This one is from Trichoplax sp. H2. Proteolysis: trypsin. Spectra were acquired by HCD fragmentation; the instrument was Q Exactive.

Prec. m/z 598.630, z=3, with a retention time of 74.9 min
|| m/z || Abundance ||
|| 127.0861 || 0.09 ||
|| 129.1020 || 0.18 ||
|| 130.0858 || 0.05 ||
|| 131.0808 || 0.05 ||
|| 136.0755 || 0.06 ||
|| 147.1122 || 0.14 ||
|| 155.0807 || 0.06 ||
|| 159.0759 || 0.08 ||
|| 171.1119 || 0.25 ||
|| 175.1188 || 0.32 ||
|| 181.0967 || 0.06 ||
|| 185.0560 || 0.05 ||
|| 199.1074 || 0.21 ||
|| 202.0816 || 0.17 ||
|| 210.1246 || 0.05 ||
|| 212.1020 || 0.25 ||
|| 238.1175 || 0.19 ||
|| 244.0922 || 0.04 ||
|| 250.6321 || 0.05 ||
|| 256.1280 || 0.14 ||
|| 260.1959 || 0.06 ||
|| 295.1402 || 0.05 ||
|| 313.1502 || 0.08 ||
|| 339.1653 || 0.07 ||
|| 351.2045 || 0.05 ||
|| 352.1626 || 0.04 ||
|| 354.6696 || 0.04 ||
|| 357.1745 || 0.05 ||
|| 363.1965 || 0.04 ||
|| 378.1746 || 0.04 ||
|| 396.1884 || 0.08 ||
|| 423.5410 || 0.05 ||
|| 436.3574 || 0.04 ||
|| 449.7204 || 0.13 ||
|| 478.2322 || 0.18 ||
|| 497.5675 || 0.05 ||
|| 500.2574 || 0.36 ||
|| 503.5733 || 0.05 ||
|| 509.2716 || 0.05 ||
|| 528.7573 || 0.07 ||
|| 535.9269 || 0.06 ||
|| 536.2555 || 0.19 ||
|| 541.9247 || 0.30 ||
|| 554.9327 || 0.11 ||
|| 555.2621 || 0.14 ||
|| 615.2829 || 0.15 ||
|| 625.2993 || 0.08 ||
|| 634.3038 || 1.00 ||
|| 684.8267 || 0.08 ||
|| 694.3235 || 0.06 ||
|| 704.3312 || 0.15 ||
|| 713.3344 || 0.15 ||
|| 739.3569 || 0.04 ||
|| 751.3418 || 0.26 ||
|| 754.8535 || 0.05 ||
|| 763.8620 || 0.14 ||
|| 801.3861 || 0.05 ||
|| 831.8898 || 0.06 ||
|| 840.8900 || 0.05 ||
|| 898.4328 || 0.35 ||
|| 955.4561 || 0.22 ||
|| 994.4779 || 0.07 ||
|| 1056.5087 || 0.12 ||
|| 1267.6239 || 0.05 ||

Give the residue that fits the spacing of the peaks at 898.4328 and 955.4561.
A gap of 57.0233 fits glycine (G), residue mass 57.0215.

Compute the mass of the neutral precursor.
A neutral mass of 1792.868 Da follows from (m/z − 1.00728) × 3.

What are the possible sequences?
IGPTGTPNTGPSVDHTSR
Probability: 0.99
Lower-ranked matches: none in contention

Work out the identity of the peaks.
y1: 175.1188
y3: 363.1965
y4: 500.2574
y4^2: 250.6321
y5: 615.2829
y7: 801.3861
y8: 898.4328
y8^2: 449.7204
y9: 955.4561
y9^2: 478.2322
y10: 1056.5087
y10^2: 528.7573
y12^2: 634.3038
y13^2: 684.8267
y14^2: 713.3344
y15^2: 763.8620
y16^3: 541.9247
y17^2: 840.8900
b2: 171.1119
y12-18^2: 625.2993
y14-18^2: 704.3312
y15-18^2: 754.8535
y17-18^2: 831.8898
b4-18: 351.2045
b6-18: 509.2716
int(GP-28): 127.0861
int(TG-28): 131.0808
int(GP): 155.0807
int(TG): 159.0759
int(PT-18): 181.0967
int(PT): 199.1074
int(PN): 212.1020
int(GPT-18): 238.1175
int(GPT): 256.1280
int(TPN-18): 295.1402
int(TPN): 313.1502
int(VDH): 352.1626
int(PTGT): 357.1745